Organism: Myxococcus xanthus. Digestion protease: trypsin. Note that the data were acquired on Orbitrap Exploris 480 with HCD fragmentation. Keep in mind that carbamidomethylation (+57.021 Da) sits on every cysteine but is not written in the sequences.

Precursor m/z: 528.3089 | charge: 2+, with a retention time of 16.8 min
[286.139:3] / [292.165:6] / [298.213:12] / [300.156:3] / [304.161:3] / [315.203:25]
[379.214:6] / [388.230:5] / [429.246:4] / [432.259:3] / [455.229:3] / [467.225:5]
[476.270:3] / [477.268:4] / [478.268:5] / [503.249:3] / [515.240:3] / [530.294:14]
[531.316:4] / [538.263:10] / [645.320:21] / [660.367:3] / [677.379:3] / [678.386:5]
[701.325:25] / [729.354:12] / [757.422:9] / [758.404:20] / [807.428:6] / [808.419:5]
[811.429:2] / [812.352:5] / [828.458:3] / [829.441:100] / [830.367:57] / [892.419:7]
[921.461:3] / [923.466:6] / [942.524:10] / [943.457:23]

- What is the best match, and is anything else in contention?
  IIAIDTNPAK
Match confidence: very high
Runners-up: -

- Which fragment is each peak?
  298.213,b3
300.156,int(AID)
315.203,y3
429.246,y4
530.294,y5
645.320,y6
758.404,y7
811.429,y8-H2O
829.441,y8
942.524,y9
Likely also present: ILEYAYER (2+, m/z 528.77): y2 304.161, y3 467.225, y4 538.263, y5 701.325, y6 830.367, y7 943.457